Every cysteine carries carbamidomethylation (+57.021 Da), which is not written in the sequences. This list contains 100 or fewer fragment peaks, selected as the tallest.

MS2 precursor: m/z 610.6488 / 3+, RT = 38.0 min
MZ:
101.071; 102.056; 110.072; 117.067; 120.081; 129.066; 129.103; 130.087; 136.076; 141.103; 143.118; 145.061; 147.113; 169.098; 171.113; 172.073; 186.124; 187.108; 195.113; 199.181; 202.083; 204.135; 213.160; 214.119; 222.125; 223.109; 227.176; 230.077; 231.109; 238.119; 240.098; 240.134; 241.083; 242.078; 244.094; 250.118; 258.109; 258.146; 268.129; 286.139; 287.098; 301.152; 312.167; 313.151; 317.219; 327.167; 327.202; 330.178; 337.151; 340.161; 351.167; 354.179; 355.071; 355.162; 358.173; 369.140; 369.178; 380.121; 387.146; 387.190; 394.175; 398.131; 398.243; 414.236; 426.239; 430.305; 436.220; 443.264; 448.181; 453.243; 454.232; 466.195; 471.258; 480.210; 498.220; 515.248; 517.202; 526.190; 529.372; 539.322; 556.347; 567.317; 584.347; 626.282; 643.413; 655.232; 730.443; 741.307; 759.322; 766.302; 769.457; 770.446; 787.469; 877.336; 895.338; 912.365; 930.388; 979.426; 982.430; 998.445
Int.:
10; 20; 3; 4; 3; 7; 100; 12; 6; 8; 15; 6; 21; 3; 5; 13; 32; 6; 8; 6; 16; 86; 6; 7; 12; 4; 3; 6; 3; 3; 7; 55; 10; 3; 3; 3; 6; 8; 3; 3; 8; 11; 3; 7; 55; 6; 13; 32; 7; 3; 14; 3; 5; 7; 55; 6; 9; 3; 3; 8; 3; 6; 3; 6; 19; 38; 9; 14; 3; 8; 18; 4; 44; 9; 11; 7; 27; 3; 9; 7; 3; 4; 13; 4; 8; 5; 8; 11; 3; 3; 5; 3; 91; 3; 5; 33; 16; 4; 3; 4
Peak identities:
- 147.113: y1 +K
- 204.135: y2 +G
- 317.219: y3 +I
- 430.305: y4 +L
- 529.372: y5 +V
- 643.413: y6 +N
- 730.443: y7 +S
- 787.469: y8 +G
- 258.146: b2 +EK
- 387.190: b3 +E
- 759.322: b6 +EQD
- 930.388: b8 +NG
- 129.103: y1-H2O
- 130.087: y1-NH3
- 186.124: y2-H2O
- 187.108: y2-NH3
- 769.457: y8-H2O
- 770.446: y8-NH3
- 240.134: b2-H2O
- 369.178: b3-H2O
- 498.220: b4-H2O
- 626.282: b5-H2O
- 741.307: b6-H2O
- 912.365: b8-H2O
- 102.056: a1
- 117.067: internal GS-CO
- 143.118: internal GI-CO
- 145.061: internal GS
- 171.113: internal GI
- 172.073: internal NG
- 199.181: internal LI-CO
- 202.083: internal SN
- 213.160: internal VL
- 214.119: internal NV
- 227.176: internal LI
- 230.077: internal DN
- 240.098: internal EQ-H2O
- 244.094: internal QD
- 258.109: internal EQ
- 287.098: internal DNG
- 301.152: internal SNV
- 327.202: internal NVL
- 358.173: internal GSNV
- 414.236: internal SNVL
- 515.248: internal KEEQ
- 101.071: Imm-Q
Putative peptide: EKEEQDNGIGSNVLIGK
ID confidence: 99%
Alternative assignments: none
Chemical formula: C76H128N22O30
Theoretical neutral mass: 1828.9167 Da
Error: +4.3 ppm
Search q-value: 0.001
From protein: ATP-dependent Clp protease proteolytic subunit (clpP, A0A0B7GZ26)
Measured neutral mass: 1828.925 Da
Stretches of unproven order: E1-K2, E4-D6, N7-G8

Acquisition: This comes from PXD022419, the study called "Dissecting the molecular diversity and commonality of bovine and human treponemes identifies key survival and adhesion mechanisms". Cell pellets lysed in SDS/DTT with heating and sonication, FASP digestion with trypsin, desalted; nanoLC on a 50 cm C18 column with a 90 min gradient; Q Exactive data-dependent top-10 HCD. Conditions of this sample: material: cell pellet. Cleavage enzyme: trypsin. Instrument of acquisition: Q Exactive.